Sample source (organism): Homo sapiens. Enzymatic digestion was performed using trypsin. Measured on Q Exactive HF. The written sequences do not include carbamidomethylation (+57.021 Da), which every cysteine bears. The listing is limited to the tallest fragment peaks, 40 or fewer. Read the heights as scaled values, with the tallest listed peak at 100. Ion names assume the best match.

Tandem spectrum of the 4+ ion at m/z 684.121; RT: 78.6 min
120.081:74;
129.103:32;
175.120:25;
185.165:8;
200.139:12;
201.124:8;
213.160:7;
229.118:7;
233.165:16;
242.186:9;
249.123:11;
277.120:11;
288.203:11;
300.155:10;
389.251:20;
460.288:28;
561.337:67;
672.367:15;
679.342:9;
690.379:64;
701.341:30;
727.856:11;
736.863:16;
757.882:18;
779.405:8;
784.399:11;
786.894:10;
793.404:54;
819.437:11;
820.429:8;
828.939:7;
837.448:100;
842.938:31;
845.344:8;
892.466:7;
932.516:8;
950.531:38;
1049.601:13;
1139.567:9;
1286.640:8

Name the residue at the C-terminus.
Arginine, i.e. R.

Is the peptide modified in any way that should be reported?
No modification to report.

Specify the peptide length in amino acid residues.
24 residues in total.

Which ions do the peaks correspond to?
| m/z | ion |
|---|---|
| 120.081 | imm F |
| 175.120 | y1 |
| 185.165 | internal-VL-CO |
| 201.124 | internal-TV |
| 213.160 | internal-VL |
| 229.118 | internal-LD |
| 242.186 | b2 |
| 249.123 | internal-FE-CO |
| 277.120 | internal-FE |
| 288.203 | y2 |
| 300.155 | internal-DLA |
| 389.251 | y3 |
| 460.288 | y4 |
| 561.337 | y5 |
| 672.367 | y6-H2O |
| 690.379 | y6 |
| 701.341 | b12^2+ |
| 757.882 | b13^2+ |
| 784.399 | b14-H2O^2+ |
| 793.404 | b14^2+ |
| 819.437 | y7-H2O |
| 837.448 | y7 |
| 842.938 | b15^2+ |
| 892.466 | b16^2+ |
| 932.516 | y8-H2O |
| 950.531 | y8 |
| 1049.601 | y9 |
| 1286.640 | b11 |

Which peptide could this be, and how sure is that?
* IKEDEDDKTVLDLAVVLFETATLR (confident)